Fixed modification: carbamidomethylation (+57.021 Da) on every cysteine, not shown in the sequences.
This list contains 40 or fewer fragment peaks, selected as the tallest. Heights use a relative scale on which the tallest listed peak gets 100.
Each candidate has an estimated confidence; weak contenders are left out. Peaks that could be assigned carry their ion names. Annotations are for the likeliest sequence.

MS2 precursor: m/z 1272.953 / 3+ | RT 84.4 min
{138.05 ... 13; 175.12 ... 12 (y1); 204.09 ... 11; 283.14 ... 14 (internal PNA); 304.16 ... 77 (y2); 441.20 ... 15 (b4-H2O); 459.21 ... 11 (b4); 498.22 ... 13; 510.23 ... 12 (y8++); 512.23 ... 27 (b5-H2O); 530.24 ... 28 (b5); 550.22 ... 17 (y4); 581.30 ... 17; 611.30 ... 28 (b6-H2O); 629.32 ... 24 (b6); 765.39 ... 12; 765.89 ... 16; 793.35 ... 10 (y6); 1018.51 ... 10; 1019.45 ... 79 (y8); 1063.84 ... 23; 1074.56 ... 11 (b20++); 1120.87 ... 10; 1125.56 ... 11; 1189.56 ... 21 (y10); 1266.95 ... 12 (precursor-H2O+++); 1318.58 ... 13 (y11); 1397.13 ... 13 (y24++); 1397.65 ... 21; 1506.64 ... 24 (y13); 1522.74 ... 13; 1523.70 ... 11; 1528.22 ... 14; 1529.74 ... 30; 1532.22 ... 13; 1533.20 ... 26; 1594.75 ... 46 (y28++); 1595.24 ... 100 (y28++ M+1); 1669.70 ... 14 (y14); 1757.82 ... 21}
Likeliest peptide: ETIDAVPNAIPGRTDIELEIYGMEGIPEKDMDER
Assignment confidence: 0.90
Other possibilities: none
Mods: none; Formula: C163H262N42O59S2; Calculated mass: 3815.8234 Da; Matched intensity: 68%; Source protein: BUB3-interacting and GLEBS motif-containing protein ZNF207 (ZNF207, O43670); Protein positions: 60-93; Protein's organism: Homo sapiens; Order not fixed by the main ion series: E1-D4, P7-I10, P11-I20, G22-M23, G25-I26, P27-E28, K29-D30, M31-D32

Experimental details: The sample is from Homo sapiens. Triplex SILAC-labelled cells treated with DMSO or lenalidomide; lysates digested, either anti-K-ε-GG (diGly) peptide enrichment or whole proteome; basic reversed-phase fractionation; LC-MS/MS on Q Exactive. Sample details: extract: whole proteome; method: triplex SILAC (light/medium/heavy), basic reversed-phase fractionation, Q Exactive; silac mix: light DMSO, medium lenalidomide 1 uM, heavy lenalidomide 10 uM; fraction: 01. The protease used was trypsin. Peptide fragmentation: HCD.